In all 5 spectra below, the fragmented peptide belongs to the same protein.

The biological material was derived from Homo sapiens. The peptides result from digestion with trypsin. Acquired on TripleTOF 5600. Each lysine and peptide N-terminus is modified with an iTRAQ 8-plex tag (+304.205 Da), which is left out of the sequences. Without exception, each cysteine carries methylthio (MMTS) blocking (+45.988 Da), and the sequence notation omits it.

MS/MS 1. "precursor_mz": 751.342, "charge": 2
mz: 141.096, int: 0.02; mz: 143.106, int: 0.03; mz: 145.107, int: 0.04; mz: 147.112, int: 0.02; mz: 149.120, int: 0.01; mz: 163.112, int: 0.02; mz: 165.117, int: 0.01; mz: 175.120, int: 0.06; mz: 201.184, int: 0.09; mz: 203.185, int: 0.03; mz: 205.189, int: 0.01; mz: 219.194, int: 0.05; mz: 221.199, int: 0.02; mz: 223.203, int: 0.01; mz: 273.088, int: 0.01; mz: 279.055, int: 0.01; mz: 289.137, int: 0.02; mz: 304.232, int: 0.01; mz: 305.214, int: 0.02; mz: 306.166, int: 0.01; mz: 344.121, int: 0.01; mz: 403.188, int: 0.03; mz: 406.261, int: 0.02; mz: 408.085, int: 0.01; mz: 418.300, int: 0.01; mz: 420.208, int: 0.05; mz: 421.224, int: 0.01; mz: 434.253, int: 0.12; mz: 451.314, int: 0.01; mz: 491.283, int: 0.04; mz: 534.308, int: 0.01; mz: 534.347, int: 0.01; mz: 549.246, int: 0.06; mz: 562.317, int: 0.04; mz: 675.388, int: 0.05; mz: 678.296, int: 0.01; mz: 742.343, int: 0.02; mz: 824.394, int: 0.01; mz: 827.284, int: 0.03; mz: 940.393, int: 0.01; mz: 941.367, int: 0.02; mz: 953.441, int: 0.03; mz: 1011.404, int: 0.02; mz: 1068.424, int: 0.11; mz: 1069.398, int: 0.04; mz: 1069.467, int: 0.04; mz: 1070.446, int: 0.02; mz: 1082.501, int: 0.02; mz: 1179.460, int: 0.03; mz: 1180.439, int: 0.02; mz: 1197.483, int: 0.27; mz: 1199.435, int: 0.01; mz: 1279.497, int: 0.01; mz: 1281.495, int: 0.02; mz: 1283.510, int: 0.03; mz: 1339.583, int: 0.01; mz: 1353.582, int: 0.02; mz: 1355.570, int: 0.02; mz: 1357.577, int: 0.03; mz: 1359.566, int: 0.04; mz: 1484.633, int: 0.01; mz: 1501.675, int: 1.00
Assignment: EGALCEENMR
Probability: 0.99
Competing matches: none close
Interpreted peaks:
mz: 141.096, int: 0.02 [?]; mz: 143.106, int: 0.03 [?]; mz: 145.107, int: 0.04 [?]; mz: 147.112, int: 0.02 [?]; mz: 149.120, int: 0.01 [?]; mz: 163.112, int: 0.02 [?]; mz: 165.117, int: 0.01 [?]; mz: 175.120, int: 0.06 [y1]; mz: 201.184, int: 0.09 [?]; mz: 203.185, int: 0.03 [?]; mz: 205.189, int: 0.01 [?]; mz: 219.194, int: 0.05 [?]; mz: 221.199, int: 0.02 [?]; mz: 223.203, int: 0.01 [?]; mz: 273.088, int: 0.01 [?]; mz: 279.055, int: 0.01 [?]; mz: 289.137, int: 0.02 [y2-NH3]; mz: 304.232, int: 0.01 [?]; mz: 305.214, int: 0.02 [intact tag]; mz: 306.166, int: 0.01 [?]; mz: 344.121, int: 0.01 [?]; mz: 403.188, int: 0.03 [?]; mz: 406.261, int: 0.02 [a1]; mz: 408.085, int: 0.01 [?]; mz: 418.300, int: 0.01 [?]; mz: 420.208, int: 0.05 [y3]; mz: 421.224, int: 0.01 [?]; mz: 434.253, int: 0.12 [b1]; mz: 451.314, int: 0.01 [?]; mz: 491.283, int: 0.04 [b2]; mz: 534.308, int: 0.01 [?]; mz: 534.347, int: 0.01 [?]; mz: 549.246, int: 0.06 [y4]; mz: 562.317, int: 0.04 [b3]; mz: 675.388, int: 0.05 [b4]; mz: 678.296, int: 0.01 [y5]; mz: 742.343, int: 0.02 [parent-H2O²⁺]; mz: 824.394, int: 0.01 [b5]; mz: 827.284, int: 0.03 [y6]; mz: 940.393, int: 0.01 [?]; mz: 941.367, int: 0.02 [?]; mz: 953.441, int: 0.03 [b6]; mz: 1011.404, int: 0.02 [y8]; mz: 1068.424, int: 0.11 [y9]; mz: 1069.398, int: 0.04 [?]; mz: 1069.467, int: 0.04 [?]; mz: 1070.446, int: 0.02 [?]; mz: 1082.501, int: 0.02 [b7]; mz: 1179.460, int: 0.03 [?]; mz: 1180.439, int: 0.02 [?]; mz: 1197.483, int: 0.27 [?]; mz: 1199.435, int: 0.01 [?]; mz: 1279.497, int: 0.01 [?]; mz: 1281.495, int: 0.02 [?]; mz: 1283.510, int: 0.03 [?]; mz: 1339.583, int: 0.01 [?]; mz: 1353.582, int: 0.02 [?]; mz: 1355.570, int: 0.02 [?]; mz: 1357.577, int: 0.03 [?]; mz: 1359.566, int: 0.04 [?]; mz: 1484.633, int: 0.01 [?]; mz: 1501.675, int: 1.00 [parent]

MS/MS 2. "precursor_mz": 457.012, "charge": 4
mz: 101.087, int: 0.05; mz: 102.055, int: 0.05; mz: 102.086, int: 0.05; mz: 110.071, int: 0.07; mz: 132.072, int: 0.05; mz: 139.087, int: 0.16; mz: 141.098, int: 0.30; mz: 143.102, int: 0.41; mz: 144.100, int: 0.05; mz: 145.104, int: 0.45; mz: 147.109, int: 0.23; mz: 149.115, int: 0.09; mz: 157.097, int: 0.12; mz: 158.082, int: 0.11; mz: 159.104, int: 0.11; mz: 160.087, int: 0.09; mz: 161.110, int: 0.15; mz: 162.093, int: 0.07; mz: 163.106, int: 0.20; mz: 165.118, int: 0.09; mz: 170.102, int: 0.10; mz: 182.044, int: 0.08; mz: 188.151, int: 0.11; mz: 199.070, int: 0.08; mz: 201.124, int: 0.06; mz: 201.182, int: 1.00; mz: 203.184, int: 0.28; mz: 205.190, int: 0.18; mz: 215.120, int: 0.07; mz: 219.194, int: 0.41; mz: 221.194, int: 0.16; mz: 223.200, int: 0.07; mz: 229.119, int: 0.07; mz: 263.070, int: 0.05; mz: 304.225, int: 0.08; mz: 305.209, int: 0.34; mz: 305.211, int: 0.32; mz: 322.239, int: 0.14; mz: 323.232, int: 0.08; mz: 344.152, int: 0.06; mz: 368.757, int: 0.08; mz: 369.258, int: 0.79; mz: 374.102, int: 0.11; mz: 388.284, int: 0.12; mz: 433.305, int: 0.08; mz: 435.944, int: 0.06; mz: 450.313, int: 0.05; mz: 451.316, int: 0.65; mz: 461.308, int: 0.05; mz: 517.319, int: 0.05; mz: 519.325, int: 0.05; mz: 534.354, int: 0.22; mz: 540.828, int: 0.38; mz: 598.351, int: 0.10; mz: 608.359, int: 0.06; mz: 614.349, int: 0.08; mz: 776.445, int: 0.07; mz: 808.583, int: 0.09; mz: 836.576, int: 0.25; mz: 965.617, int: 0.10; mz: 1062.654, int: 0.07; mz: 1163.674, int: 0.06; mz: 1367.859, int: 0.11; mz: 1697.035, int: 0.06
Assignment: KVEDM[+15.9949]M[+15.9949]K
Probability: 0.99
Competing matches: none close
Interpreted peaks:
mz: 101.087, int: 0.05 [?]; mz: 102.055, int: 0.05 [E immonium]; mz: 102.086, int: 0.05 [?]; mz: 110.071, int: 0.07 [?]; mz: 132.072, int: 0.05 [?]; mz: 139.087, int: 0.16 [?]; mz: 141.098, int: 0.30 [?]; mz: 143.102, int: 0.41 [?]; mz: 144.100, int: 0.05 [?]; mz: 145.104, int: 0.45 [?]; mz: 147.109, int: 0.23 [?]; mz: 149.115, int: 0.09 [?]; mz: 157.097, int: 0.12 [?]; mz: 158.082, int: 0.11 [?]; mz: 159.104, int: 0.11 [?]; mz: 160.087, int: 0.09 [?]; mz: 161.110, int: 0.15 [?]; mz: 162.093, int: 0.07 [?]; mz: 163.106, int: 0.20 [?]; mz: 165.118, int: 0.09 [?]; mz: 170.102, int: 0.10 [?]; mz: 182.044, int: 0.08 [?]; mz: 188.151, int: 0.11 [?]; mz: 199.070, int: 0.08 [?]; mz: 201.124, int: 0.06 [?]; mz: 201.182, int: 1.00 [?]; mz: 203.184, int: 0.28 [?]; mz: 205.190, int: 0.18 [?]; mz: 215.120, int: 0.07 [?]; mz: 219.194, int: 0.41 [?]; mz: 221.194, int: 0.16 [?]; mz: 223.200, int: 0.07 [?]; mz: 229.119, int: 0.07 [?]; mz: 263.070, int: 0.05 [?]; mz: 304.225, int: 0.08 [?]; mz: 305.209, int: 0.34 [?]; mz: 305.211, int: 0.32 [intact tag]; mz: 322.239, int: 0.14 [?]; mz: 323.232, int: 0.08 [?]; mz: 344.152, int: 0.06 [?]; mz: 368.757, int: 0.08 [?]; mz: 369.258, int: 0.79 [b1²⁺]; mz: 374.102, int: 0.11 [?]; mz: 388.284, int: 0.12 [?]; mz: 433.305, int: 0.08 [y1-H2O]; mz: 435.944, int: 0.06 [?]; mz: 450.313, int: 0.05 [?]; mz: 451.316, int: 0.65 [y1]; mz: 461.308, int: 0.05 [?]; mz: 517.319, int: 0.05 [?]; mz: 519.325, int: 0.05 [?]; mz: 534.354, int: 0.22 [y2-CH4SO]; mz: 540.828, int: 0.38 [b4²⁺]; mz: 598.351, int: 0.10 [y2]; mz: 608.359, int: 0.06 [?]; mz: 614.349, int: 0.08 [b5²⁺]; mz: 776.445, int: 0.07 [?]; mz: 808.583, int: 0.09 [a2]; mz: 836.576, int: 0.25 [b2]; mz: 965.617, int: 0.10 [b3]; mz: 1062.654, int: 0.07 [?]; mz: 1163.674, int: 0.06 [?]; mz: 1367.859, int: 0.11 [?]; mz: 1697.035, int: 0.06 [?]

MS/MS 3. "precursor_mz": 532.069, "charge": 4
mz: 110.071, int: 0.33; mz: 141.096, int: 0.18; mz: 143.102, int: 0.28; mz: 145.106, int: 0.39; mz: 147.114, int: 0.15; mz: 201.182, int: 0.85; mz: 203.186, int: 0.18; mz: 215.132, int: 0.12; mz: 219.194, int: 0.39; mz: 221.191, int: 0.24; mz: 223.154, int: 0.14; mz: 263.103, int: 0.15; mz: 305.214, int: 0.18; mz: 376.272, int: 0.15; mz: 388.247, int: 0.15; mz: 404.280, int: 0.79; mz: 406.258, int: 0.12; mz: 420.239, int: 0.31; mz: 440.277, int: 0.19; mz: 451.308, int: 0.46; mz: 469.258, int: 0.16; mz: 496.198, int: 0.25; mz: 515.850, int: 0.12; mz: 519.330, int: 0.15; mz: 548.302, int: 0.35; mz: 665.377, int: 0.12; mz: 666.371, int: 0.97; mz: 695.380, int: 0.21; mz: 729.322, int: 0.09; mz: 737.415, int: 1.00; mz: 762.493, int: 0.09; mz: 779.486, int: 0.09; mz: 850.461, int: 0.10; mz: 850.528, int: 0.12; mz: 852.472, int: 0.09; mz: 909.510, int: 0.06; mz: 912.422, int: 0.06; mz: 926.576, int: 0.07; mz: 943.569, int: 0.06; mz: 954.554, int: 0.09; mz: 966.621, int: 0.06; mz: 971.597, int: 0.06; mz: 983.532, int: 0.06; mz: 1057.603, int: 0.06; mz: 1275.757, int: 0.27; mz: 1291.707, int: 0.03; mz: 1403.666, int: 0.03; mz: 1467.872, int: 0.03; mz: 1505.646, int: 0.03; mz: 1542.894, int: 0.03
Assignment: VFDAIMNFKK
Probability: 0.98
Competing matches: none close
Interpreted peaks:
mz: 110.071, int: 0.33 [?]; mz: 141.096, int: 0.18 [?]; mz: 143.102, int: 0.28 [?]; mz: 145.106, int: 0.39 [?]; mz: 147.114, int: 0.15 [?]; mz: 201.182, int: 0.85 [?]; mz: 203.186, int: 0.18 [?]; mz: 215.132, int: 0.12 [?]; mz: 219.194, int: 0.39 [?]; mz: 221.191, int: 0.24 [?]; mz: 223.154, int: 0.14 [?]; mz: 263.103, int: 0.15 [?]; mz: 305.214, int: 0.18 [intact tag]; mz: 376.272, int: 0.15 [?]; mz: 388.247, int: 0.15 [?]; mz: 404.280, int: 0.79 [b1]; mz: 406.258, int: 0.12 [?]; mz: 420.239, int: 0.31 [?]; mz: 440.277, int: 0.19 [?]; mz: 451.308, int: 0.46 [?]; mz: 469.258, int: 0.16 [?]; mz: 496.198, int: 0.25 [?]; mz: 515.850, int: 0.12 [y3²⁺]; mz: 519.330, int: 0.15 [?]; mz: 548.302, int: 0.35 [?]; mz: 665.377, int: 0.12 [?]; mz: 666.371, int: 0.97 [b3]; mz: 695.380, int: 0.21 [?]; mz: 729.322, int: 0.09 [?]; mz: 737.415, int: 1.00 [b4]; mz: 762.493, int: 0.09 [?]; mz: 779.486, int: 0.09 [?]; mz: 850.461, int: 0.10 [?]; mz: 850.528, int: 0.12 [?]; mz: 852.472, int: 0.09 [?]; mz: 909.510, int: 0.06 [?]; mz: 912.422, int: 0.06 [?]; mz: 926.576, int: 0.07 [?]; mz: 943.569, int: 0.06 [?]; mz: 954.554, int: 0.09 [?]; mz: 966.621, int: 0.06 [?]; mz: 971.597, int: 0.06 [?]; mz: 983.532, int: 0.06 [?]; mz: 1057.603, int: 0.06 [?]; mz: 1275.757, int: 0.27 [y5]; mz: 1291.707, int: 0.03 [?]; mz: 1403.666, int: 0.03 [?]; mz: 1467.872, int: 0.03 [?]; mz: 1505.646, int: 0.03 [?]; mz: 1542.894, int: 0.03 [?]

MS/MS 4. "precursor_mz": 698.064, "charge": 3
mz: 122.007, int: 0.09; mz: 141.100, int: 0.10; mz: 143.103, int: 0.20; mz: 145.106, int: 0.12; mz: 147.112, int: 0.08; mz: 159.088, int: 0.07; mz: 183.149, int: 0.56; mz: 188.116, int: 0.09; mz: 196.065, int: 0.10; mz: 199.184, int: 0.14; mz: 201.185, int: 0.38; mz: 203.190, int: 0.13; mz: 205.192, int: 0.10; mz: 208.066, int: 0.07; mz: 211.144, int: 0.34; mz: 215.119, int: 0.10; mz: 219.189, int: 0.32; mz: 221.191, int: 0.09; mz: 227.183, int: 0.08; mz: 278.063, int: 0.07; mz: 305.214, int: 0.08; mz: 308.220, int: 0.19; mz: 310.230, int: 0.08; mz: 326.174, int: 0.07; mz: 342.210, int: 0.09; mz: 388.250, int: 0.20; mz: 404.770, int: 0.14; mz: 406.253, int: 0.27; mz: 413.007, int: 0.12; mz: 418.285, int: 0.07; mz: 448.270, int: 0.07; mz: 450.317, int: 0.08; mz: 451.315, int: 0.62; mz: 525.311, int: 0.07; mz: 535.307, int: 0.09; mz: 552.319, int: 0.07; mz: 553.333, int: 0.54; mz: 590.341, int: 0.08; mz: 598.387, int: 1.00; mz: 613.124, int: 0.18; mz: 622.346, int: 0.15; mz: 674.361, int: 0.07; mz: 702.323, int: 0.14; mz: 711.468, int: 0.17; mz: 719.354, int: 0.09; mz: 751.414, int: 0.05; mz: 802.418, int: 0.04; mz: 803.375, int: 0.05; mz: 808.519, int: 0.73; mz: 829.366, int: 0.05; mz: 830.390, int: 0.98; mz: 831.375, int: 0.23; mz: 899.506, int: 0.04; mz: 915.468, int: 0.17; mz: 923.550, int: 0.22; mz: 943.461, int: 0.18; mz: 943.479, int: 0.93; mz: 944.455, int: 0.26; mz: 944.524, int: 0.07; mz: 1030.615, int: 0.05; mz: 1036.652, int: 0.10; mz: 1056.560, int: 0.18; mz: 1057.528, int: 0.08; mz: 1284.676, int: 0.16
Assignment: TFCQLILDPIFK
Probability: 0.99
Competing matches: none close
Interpreted peaks:
mz: 122.007, int: 0.09 [?]; mz: 141.100, int: 0.10 [?]; mz: 143.103, int: 0.20 [?]; mz: 145.106, int: 0.12 [?]; mz: 147.112, int: 0.08 [?]; mz: 159.088, int: 0.07 [?]; mz: 183.149, int: 0.56 [int PI-CO]; mz: 188.116, int: 0.09 [?]; mz: 196.065, int: 0.10 [?]; mz: 199.184, int: 0.14 [?]; mz: 201.185, int: 0.38 [?]; mz: 203.190, int: 0.13 [?]; mz: 205.192, int: 0.10 [?]; mz: 208.066, int: 0.07 [?]; mz: 211.144, int: 0.34 [int PI]; mz: 215.119, int: 0.10 [?]; mz: 219.189, int: 0.32 [?]; mz: 221.191, int: 0.09 [?]; mz: 227.183, int: 0.08 [?]; mz: 278.063, int: 0.07 [int CQ]; mz: 305.214, int: 0.08 [intact tag]; mz: 308.220, int: 0.19 [?]; mz: 310.230, int: 0.08 [?]; mz: 326.174, int: 0.07 [?]; mz: 342.210, int: 0.09 [?]; mz: 388.250, int: 0.20 [?]; mz: 404.770, int: 0.14 [y4²⁺]; mz: 406.253, int: 0.27 [b1]; mz: 413.007, int: 0.12 [?]; mz: 418.285, int: 0.07 [?]; mz: 448.270, int: 0.07 [?]; mz: 450.317, int: 0.08 [?]; mz: 451.315, int: 0.62 [y1]; mz: 525.311, int: 0.07 [?]; mz: 535.307, int: 0.09 [?]; mz: 552.319, int: 0.07 [?]; mz: 553.333, int: 0.54 [b2]; mz: 590.341, int: 0.08 [?]; mz: 598.387, int: 1.00 [y2]; mz: 613.124, int: 0.18 [?]; mz: 622.346, int: 0.15 [?]; mz: 674.361, int: 0.07 [?]; mz: 702.323, int: 0.14 [b3]; mz: 711.468, int: 0.17 [y3]; mz: 719.354, int: 0.09 [?]; mz: 751.414, int: 0.05 [?]; mz: 802.418, int: 0.04 [?]; mz: 803.375, int: 0.05 [?]; mz: 808.519, int: 0.73 [y4]; mz: 829.366, int: 0.05 [?]; mz: 830.390, int: 0.98 [b4]; mz: 831.375, int: 0.23 [?]; mz: 899.506, int: 0.04 [?]; mz: 915.468, int: 0.17 [a5]; mz: 923.550, int: 0.22 [y5]; mz: 943.461, int: 0.18 [b5]; mz: 943.479, int: 0.93 [?]; mz: 944.455, int: 0.26 [?]; mz: 944.524, int: 0.07 [?]; mz: 1030.615, int: 0.05 [?]; mz: 1036.652, int: 0.10 [y6]; mz: 1056.560, int: 0.18 [b6]; mz: 1057.528, int: 0.08 [?]; mz: 1284.676, int: 0.16 [b8]

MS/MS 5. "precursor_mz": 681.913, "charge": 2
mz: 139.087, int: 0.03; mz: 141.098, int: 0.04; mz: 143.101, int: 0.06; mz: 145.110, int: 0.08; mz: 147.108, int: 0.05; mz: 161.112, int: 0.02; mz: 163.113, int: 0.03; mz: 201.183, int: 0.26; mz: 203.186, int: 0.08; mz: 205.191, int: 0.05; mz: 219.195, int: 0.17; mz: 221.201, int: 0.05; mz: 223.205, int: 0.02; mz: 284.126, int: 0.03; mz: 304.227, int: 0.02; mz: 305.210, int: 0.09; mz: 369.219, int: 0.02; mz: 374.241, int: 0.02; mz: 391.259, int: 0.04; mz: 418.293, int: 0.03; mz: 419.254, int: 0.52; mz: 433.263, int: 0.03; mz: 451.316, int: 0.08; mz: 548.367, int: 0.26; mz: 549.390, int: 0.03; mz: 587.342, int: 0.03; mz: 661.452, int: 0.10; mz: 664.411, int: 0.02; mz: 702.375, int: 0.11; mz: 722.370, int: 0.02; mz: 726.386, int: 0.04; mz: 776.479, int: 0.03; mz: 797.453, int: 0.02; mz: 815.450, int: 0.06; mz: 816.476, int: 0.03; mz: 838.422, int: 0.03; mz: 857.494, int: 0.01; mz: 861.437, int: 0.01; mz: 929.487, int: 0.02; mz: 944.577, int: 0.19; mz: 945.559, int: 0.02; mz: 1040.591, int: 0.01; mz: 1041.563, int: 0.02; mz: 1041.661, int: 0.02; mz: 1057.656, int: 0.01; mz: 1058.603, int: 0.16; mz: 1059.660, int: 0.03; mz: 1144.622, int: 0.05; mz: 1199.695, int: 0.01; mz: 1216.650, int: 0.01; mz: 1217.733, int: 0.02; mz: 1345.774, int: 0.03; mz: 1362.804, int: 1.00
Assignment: NPADLPK
Probability: 0.99
Competing matches: none close
Interpreted peaks:
mz: 139.087, int: 0.03 [?]; mz: 141.098, int: 0.04 [?]; mz: 143.101, int: 0.06 [?]; mz: 145.110, int: 0.08 [?]; mz: 147.108, int: 0.05 [?]; mz: 161.112, int: 0.02 [?]; mz: 163.113, int: 0.03 [?]; mz: 201.183, int: 0.26 [?]; mz: 203.186, int: 0.08 [?]; mz: 205.191, int: 0.05 [?]; mz: 219.195, int: 0.17 [?]; mz: 221.201, int: 0.05 [?]; mz: 223.205, int: 0.02 [?]; mz: 284.126, int: 0.03 [?]; mz: 304.227, int: 0.02 [?]; mz: 305.210, int: 0.09 [intact tag]; mz: 369.219, int: 0.02 [?]; mz: 374.241, int: 0.02 [?]; mz: 391.259, int: 0.04 [a1]; mz: 418.293, int: 0.03 [?]; mz: 419.254, int: 0.52 [b1]; mz: 433.263, int: 0.03 [?]; mz: 451.316, int: 0.08 [y1]; mz: 548.367, int: 0.26 [y2]; mz: 549.390, int: 0.03 [?]; mz: 587.342, int: 0.03 [b3]; mz: 661.452, int: 0.10 [y3]; mz: 664.411, int: 0.02 [?]; mz: 702.375, int: 0.11 [b4]; mz: 722.370, int: 0.02 [?]; mz: 726.386, int: 0.04 [?]; mz: 776.479, int: 0.03 [y4]; mz: 797.453, int: 0.02 [?]; mz: 815.450, int: 0.06 [b5]; mz: 816.476, int: 0.03 [?]; mz: 838.422, int: 0.03 [?]; mz: 857.494, int: 0.01 [?]; mz: 861.437, int: 0.01 [?]; mz: 929.487, int: 0.02 [?]; mz: 944.577, int: 0.19 [y6]; mz: 945.559, int: 0.02 [?]; mz: 1040.591, int: 0.01 [?]; mz: 1041.563, int: 0.02 [?]; mz: 1041.661, int: 0.02 [?]; mz: 1057.656, int: 0.01 [?]; mz: 1058.603, int: 0.16 [?]; mz: 1059.660, int: 0.03 [?]; mz: 1144.622, int: 0.05 [?]; mz: 1199.695, int: 0.01 [?]; mz: 1216.650, int: 0.01 [?]; mz: 1217.733, int: 0.02 [?]; mz: 1345.774, int: 0.03 [?]; mz: 1362.804, int: 1.00 [?]

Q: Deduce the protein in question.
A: Elongation factor 2 (EEF2, P13639).

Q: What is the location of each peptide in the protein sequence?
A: KVEDMMK (252-258), TFCQLILDPIFK (288-299), VFDAIMNFKK (300-309), NPADLPK (513-519), EGALCEENMR (689-698).

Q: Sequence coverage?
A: That is 46 of 858 residues, so 5%.